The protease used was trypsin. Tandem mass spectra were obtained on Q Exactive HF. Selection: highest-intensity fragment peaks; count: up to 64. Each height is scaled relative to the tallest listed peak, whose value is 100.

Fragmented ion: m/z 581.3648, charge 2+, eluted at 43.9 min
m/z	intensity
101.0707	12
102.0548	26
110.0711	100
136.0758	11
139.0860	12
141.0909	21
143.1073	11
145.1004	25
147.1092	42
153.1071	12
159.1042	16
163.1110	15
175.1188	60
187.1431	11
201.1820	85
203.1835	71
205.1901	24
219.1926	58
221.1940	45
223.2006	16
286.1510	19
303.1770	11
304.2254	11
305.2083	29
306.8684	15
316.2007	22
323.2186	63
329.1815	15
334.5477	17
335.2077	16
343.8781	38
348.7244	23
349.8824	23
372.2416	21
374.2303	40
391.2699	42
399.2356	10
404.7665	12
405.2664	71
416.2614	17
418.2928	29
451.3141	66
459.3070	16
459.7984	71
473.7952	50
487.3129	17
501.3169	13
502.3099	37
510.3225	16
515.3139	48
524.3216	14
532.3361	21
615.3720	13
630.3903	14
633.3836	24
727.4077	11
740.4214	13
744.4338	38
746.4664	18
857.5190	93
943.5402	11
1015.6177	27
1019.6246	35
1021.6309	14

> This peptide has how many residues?
7 residues.

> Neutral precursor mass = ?
Neutral mass = 2 × (m/z − 1.00728) = 1160.715 Da.

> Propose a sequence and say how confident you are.
(itraq8)-LNTLLQR
Conf.: confident
Lower-ranked matches: none in contention

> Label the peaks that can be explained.
imm. Q 101.07, y1 175.12, y2-NH3 286.15, y2 303.18, y3-NH3 399.24, y3 416.26, b1 418.29, b2-NH3 515.31, b2 532.34, b3-H2O 615.37, y5 630.39, b3 633.38, y6-NH3 727.41, y6 744.43, b4 746.47

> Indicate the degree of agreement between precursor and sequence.
The theoretical value, m/z 581.3665, yields a relative error of -2.9 ppm.

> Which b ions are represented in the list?
b1, b2, b3 and b4.

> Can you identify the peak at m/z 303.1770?
The signal at m/z 303.1770 corresponds to y2, namely the last 2 residues (QR), charge 1+.